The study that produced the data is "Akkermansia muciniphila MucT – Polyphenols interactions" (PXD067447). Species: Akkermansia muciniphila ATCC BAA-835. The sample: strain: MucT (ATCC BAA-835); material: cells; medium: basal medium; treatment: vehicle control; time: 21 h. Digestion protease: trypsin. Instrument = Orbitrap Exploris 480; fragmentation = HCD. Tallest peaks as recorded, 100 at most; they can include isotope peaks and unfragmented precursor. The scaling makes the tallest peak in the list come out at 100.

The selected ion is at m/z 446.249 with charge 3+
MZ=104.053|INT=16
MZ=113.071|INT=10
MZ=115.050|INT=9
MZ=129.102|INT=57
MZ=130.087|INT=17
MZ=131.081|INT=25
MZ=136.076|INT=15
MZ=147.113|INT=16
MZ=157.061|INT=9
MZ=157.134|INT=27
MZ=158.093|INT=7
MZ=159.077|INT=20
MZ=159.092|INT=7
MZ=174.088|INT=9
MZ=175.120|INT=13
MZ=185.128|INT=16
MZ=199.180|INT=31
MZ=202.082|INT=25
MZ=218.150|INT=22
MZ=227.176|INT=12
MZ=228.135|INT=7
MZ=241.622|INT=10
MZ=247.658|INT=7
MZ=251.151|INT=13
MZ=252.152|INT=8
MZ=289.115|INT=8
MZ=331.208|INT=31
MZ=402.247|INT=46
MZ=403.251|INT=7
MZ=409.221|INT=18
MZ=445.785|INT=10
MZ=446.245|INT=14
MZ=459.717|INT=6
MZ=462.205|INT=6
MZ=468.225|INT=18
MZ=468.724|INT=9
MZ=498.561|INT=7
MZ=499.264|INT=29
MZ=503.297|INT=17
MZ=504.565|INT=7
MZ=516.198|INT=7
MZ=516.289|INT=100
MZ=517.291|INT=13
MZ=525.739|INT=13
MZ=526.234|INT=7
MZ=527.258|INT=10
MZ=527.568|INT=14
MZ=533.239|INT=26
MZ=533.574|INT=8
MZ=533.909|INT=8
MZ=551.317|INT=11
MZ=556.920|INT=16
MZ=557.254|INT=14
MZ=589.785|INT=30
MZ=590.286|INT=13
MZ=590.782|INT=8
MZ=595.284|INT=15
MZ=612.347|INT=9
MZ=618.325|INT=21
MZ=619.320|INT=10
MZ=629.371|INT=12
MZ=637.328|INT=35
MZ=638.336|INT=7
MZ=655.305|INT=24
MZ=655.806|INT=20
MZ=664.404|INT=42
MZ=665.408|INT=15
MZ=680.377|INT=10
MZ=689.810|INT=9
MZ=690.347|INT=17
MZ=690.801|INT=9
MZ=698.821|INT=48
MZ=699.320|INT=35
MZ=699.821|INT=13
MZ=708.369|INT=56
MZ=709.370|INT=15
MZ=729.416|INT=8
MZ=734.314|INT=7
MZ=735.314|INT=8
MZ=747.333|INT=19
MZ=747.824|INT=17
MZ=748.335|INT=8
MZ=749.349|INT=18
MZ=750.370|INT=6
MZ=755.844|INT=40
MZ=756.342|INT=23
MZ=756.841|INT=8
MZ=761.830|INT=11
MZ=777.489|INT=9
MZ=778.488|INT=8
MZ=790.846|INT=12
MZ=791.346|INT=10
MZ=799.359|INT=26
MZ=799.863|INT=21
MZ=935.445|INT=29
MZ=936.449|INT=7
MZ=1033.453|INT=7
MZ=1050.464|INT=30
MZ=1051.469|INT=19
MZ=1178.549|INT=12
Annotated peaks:
y1: 175.120
y3: 331.208
y4: 402.247
y5: 516.289
y6: 629.371
b2: 251.151
b4: 409.221
b6: 637.328
b7: 708.369
y1-NH3: 158.093
y5-NH3: 499.264
y6-NH3: 612.347
b6-H2O: 619.320
a7: 680.377
internal AGV: 228.135
y4 M+1: 403.251
y5 M+1: 517.291
b6 M+1: 638.336
b7 M+1: 709.370
Shortlist:
- IHSAIDALNAGVR (prob. 0.99)
PTMs: none; Theoretical neutral mass: 1335.7259 Da; Share of listed intensity explained: 25%; Bonds covered: 8 of 12; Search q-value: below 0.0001; Source protein: Acetylglutamate kinase (argB, B2URE3); Protein's organism: Akkermansia muciniphila; Precursor neutral mass: 1335.725 Da; Residues whose order the peaks leave open: I1-H2, S3-A4, I5-D6, G11-V12
Looks chimeric with: IASNSMKDWMDREAK (4+), giving y1 147.113, b2 185.128, y2 218.150, y4 503.297, y5 618.325, y7 935.445, y8 1050.464